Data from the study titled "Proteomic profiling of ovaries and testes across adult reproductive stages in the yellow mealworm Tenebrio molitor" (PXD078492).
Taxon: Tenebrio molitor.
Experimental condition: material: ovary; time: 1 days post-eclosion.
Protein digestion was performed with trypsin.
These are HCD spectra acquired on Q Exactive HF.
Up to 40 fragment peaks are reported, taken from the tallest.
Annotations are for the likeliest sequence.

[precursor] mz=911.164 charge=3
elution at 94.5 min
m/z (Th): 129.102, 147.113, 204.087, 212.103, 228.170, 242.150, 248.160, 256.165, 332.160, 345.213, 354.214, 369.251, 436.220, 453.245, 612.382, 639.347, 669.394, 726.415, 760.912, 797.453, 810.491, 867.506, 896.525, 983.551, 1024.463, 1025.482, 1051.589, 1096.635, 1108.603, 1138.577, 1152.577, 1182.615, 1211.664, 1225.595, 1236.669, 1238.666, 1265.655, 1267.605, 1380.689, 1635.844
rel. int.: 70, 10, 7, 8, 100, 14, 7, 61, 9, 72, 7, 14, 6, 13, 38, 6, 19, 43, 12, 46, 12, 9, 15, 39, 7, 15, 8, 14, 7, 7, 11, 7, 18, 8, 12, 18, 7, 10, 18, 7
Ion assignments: {"228.170": "a2", "345.213": "y3", "129.102": "a1", "256.165": "b2", "797.453": "y8", "726.415": "y7", "983.551": "y10", "612.382": "b5", "669.394": "y6", "1238.666": "y25^2", "1211.664": "y12", "896.525": "y9", "369.251": "b3", "1096.635": "y11", "760.912": "b15^2", "1236.669": "b12", "147.113": "y1", "867.506": "b8", "1051.589": "b10", "212.103": "int. PN", "1108.603": "b11", "248.160": "y2", "1635.844": "b16"}
Ranked matches:
1. [Carbamidomethyl]-VVISRPTGPSGQGNLDISVAGPNIPTK | 70%
Observed mass: 2730.470 Da